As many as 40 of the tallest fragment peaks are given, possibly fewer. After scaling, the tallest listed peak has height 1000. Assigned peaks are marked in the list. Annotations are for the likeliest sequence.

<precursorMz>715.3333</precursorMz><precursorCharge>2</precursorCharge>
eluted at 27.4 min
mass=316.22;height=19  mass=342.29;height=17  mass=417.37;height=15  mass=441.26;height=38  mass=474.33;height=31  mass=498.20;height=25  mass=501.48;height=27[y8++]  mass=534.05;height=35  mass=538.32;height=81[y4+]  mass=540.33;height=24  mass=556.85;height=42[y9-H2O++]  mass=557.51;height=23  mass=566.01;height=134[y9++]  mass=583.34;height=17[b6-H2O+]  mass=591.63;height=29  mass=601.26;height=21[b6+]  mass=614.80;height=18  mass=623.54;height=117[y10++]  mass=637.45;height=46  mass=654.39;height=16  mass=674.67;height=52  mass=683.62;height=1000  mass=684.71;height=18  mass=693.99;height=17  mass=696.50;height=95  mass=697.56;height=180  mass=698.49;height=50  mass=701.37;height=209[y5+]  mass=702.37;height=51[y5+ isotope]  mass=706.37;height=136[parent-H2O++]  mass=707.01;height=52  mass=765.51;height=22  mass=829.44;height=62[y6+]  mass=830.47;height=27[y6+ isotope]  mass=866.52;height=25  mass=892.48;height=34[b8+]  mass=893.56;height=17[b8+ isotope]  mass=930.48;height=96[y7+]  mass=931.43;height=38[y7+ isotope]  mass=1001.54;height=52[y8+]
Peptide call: ALDEATKYSM[Oxidation]ER
Estimated probability: 0.99
Elemental formula: C59H96N16O23S | Error: -2.4 ppm | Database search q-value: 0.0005 | Species: Magallana gigas | Observed mass: 1428.652 Da | Residues whose order the peaks leave open: A1-L2, S9-R12

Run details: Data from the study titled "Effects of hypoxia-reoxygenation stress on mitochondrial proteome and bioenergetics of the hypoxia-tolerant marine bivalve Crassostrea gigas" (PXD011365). The sample material stems from Magallana gigas. The sample: material: gill mitochondria. Digestion of the proteins employed trypsin. Fragmentation technique: CID. MS2 resolution: low (0.5 m/z tolerance).